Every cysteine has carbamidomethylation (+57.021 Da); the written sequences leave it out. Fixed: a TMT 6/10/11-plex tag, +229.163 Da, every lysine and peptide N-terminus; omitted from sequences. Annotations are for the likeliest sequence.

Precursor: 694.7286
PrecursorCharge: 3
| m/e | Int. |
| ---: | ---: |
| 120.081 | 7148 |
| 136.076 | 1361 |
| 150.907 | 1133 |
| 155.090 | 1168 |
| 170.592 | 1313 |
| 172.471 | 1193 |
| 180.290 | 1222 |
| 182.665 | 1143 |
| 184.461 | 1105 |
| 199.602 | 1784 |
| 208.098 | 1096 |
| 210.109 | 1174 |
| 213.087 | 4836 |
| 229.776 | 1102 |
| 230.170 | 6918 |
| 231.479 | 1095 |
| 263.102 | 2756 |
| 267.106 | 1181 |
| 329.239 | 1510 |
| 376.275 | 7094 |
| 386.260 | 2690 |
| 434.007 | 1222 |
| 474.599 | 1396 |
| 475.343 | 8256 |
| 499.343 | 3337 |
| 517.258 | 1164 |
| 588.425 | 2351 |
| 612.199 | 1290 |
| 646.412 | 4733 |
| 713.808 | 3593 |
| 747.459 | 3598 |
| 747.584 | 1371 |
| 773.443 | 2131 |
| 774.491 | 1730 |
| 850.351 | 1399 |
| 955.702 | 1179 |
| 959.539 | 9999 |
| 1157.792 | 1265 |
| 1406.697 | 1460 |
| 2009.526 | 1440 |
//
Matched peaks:
376.275,y1 +K
475.343,y2 +V
588.425,y3 +I
774.491,y5 +DA
329.239,b1 +V
386.260,b2 +G
499.343,b3 +L
646.412,b4 +F
747.459,b5 +T
959.539,b7 +PD
213.087,internal PD
263.102,internal FD
120.081,imm F
230.170,intact tag
Peptide call: VGLFTPDMAFDAIVK (very high)
Modifications: only the fixed ones
Molecular formula: C92[13C]8H158N18[15N]2O25S
Theoretical neutral mass: 2081.1637 Da
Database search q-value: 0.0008

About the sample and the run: The proteins had been digested by trypsin. Measured on Q Exactive HF. Multiply charged fragments may be listed at their singly charged m/z, since the data were charge-deconvoluted.